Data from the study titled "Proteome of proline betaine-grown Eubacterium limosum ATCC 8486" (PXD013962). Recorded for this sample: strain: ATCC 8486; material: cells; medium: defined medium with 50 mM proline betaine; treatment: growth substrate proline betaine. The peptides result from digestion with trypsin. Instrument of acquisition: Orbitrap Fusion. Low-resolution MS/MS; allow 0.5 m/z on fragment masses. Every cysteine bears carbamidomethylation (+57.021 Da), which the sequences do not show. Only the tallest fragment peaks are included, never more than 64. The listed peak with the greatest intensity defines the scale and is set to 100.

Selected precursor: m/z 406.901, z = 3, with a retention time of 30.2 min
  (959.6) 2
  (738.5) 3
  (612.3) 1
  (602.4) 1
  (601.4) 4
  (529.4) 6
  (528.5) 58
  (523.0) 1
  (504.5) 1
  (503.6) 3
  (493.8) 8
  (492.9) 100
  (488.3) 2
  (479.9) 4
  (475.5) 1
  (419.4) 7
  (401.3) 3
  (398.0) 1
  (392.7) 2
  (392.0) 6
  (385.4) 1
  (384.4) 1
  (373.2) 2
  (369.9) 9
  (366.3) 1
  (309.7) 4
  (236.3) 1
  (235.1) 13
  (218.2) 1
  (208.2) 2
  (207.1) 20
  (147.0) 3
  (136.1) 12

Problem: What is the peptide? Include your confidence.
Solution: YAFVHLDLIK - 99%

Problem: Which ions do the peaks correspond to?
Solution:
147.0 y1
601.4 y5
738.5 y6
369.9 y6++
419.4 y7++
492.9 y8++
528.5 y9++
235.1 b2
309.7 b5++
959.6 b8
207.1 a2
136.1 imm Y
602.4 y5 13C

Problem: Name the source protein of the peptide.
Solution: Antiterminator (B2M23_13995, A0AAC9QVP4), residues 59 to 68; it is shared, with other genes numbering 2.

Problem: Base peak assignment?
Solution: m/z 492.9 is assigned as y8++, that is, the last 8 residues (FVHLDLIK), charge 2+.